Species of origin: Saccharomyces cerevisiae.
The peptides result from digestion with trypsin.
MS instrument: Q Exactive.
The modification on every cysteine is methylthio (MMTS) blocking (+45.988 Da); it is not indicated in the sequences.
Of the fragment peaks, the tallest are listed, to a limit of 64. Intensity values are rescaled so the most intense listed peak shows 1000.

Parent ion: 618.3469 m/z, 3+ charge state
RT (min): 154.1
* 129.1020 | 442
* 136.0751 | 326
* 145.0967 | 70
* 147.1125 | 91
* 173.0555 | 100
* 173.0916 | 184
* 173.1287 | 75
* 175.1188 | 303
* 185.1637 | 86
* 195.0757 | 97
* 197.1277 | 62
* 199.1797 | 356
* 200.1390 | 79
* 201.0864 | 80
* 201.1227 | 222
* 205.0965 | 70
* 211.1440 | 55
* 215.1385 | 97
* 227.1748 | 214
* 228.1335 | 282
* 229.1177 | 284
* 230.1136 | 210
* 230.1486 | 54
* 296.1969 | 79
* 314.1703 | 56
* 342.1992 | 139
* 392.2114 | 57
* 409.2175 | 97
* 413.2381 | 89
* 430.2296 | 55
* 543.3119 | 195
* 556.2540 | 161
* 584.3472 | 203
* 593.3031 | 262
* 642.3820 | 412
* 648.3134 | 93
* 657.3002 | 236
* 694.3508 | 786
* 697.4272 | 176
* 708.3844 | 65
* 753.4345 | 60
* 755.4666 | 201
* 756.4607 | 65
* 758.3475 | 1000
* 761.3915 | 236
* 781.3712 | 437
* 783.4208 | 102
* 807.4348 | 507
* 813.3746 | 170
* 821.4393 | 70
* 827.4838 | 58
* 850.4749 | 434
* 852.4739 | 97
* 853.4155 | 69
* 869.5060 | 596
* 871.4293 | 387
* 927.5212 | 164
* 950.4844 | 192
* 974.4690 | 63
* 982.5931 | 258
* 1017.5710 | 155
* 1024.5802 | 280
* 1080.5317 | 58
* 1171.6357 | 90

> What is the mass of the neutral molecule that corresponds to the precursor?
Mass (neutral) 1852.019 Da, computed as (m/z − 1.00728) × 3.

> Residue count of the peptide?
Length: 16 residues.

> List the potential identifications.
{"TKAEIVLNILTTM[+15.9949]FSR": "99%"}

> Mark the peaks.
- y1, 175.1188
- b2, 230.1486
- int AEI, 314.1703
- int EIV, 342.1992
- y3, 409.2175
- int AEIV, 413.2381
- b4, 430.2296
- b5, 543.3119
- y4, 556.2540
- y5-CH4SO, 593.3031
- b6, 642.3820
- y5, 657.3002
- y6-CH4SO, 694.3508
- b7, 755.4666
- y6, 758.3475
- y7-CH4SO, 807.4348
- b8-NH3, 852.4739
- y7-H2O, 853.4155
- b8, 869.5060
- y7, 871.4293
- b9, 982.5931
- y9-H2O, 1080.5317

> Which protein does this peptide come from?
Phenylalanine--tRNA ligase beta subunit (FRS1, P15624), residues 250 to 265.

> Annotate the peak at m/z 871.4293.
m/z 871.4293 represents y7, namely the last 7 residues (LTTMFSR), charge 1+.